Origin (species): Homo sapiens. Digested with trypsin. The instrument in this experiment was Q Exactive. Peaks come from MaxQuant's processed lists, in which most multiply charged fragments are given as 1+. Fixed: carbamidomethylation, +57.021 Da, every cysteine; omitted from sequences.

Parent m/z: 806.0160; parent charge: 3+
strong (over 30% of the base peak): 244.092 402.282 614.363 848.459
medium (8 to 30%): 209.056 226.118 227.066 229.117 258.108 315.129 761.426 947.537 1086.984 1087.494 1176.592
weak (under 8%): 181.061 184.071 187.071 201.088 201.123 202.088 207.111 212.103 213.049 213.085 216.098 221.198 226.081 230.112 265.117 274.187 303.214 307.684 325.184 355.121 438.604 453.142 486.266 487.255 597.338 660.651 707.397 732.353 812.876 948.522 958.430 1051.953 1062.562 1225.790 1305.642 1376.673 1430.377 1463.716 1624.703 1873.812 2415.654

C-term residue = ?
Lysine [K].

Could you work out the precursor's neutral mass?
2415.026 Da, calculated as (m/z − 1.00728) × 3.

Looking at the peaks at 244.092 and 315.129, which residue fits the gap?
Observed difference: 71.037. Matching residue: alanine (A). Residue mass: 71.037.

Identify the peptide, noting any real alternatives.
  DQAGEYECSAENDVSFPDVRK, probability 99%

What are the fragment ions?
- 303.214: y2
- 402.282: y3
- 614.363: y5
- 307.684: y5(2+)
- 761.426: y6
- 848.459: y7
- 947.537: y8
- 1062.562: y9
- 1176.592: y10
- 1305.642: y11
- 1376.673: y12
- 1463.716: y13
- 732.353: y13(2+)
- 958.430: y16(2+)
- 1086.984: y19(2+)
- 244.092: b2
- 315.129: b3
- 597.338: y5-NH3
- 226.081: b2-H2O
- 227.066: b2-NH3
- 355.121: b4-NH3
- 216.098: a2
- 187.071: int. GE
- 201.088: int. AE
- 213.085: int. PD
- 258.108: int. AGE
- 453.142: int. YEC
- 1087.494: y19(2+) iso1

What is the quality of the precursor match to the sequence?
Taking 806.0168 as the calculated m/z, the error equals -1.0 ppm.